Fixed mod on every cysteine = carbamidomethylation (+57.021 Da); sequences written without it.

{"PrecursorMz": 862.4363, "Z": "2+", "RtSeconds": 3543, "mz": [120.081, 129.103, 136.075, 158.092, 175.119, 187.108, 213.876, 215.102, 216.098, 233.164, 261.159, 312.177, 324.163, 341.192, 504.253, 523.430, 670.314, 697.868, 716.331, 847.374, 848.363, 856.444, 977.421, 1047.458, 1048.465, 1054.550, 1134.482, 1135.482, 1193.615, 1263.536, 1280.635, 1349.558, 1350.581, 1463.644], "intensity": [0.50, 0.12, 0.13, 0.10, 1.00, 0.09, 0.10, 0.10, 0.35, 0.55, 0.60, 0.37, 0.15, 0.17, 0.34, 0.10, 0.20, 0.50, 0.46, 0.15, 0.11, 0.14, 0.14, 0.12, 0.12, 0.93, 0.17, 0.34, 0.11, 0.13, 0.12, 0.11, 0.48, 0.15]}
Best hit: DVDPSRPTPPWMVAR
How sure: 90%
Other contenders: n/a
Formula: C76H118N22O22S
Mass error: +4.0 ppm
Share of listed intensity explained: 36%
Cleavages seen: 5 of 14
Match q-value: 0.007
Precursor neutral mass: 1722.858 Da
Order not shown by the fragments: D1-V2, P4-R6, P7-T8, P9-A14
Explained peaks:
158.092,y(1)-NH3
175.119,y(1)
187.108,a(2)
215.102,b(2)
341.192,PSR internal
670.314,b(6)
697.868,y(12)++
856.444,y(7)
1054.550,y(9)
1193.615,y(10)-NH3
Likely interfering peptide: LFLSGASAEMPDSQNR, 2+, precursor 861.91. Ions: b(2) 261.159, y(4) 504.253, y(6) 716.331, y(7) 847.374, y(9) 1047.458, y(10) 1134.482

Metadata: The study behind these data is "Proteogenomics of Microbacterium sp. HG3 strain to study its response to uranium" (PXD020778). organism=Microbacterium sp. Sample conditions: strain: HG3. Digestion: trypsin. The instrument was Q Exactive HF.